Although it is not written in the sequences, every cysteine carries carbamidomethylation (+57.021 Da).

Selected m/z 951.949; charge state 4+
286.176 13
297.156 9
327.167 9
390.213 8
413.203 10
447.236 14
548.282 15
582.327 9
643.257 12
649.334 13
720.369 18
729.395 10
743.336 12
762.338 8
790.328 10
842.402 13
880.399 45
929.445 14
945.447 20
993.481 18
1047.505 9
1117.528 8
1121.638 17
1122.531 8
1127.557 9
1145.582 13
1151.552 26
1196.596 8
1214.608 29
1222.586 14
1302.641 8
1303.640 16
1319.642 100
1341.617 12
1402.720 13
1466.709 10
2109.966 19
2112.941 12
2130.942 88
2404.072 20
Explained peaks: 390.213: y3 +WGK, 447.236: y4 +G, 548.282: y5 +T, 649.334: y6 +T, 720.369: y7 +A, 880.399: y8 +C, 993.481: y9 +L, 286.176: b3 +LAT, 582.327: b6 +PAQ, 729.395: b7 +F, 1145.582: b11, 1303.640: b13 +SA, 1402.720: b14 +V, 1214.608: b12-18, 297.156: internal PAQ
Best candidate: LATPAQFSETVSAVCLPSADEDFPAGM(+15.99)LCATTGWGK as its M+3 isotope
ID confidence: 70%
Lower-ranked matches: LATPAQFSETVSAVCLP(+15.99)SADEDFPAGMLCATTGWGK as its M+3 isotope, 10%; LATPAQFSETVSAVCLPSADEDFP(+15.99)AGMLCATTGWGK as its M+3 isotope, 10%
Same sequence; the site is what is uncertain.
Source protein: Chymotrypsinogen B (P00767); Taxon: Bos taurus

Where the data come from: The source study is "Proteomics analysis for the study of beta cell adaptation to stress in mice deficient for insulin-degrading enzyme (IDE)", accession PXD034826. Organism: Mus musculus. Conditions of this sample: strain: NOD; material: pancreatic islets. Protease used: trypsin. Mass spectrometer used: timsTOF. Multiply charged fragments may be listed at their singly charged m/z, since the data were charge-deconvoluted.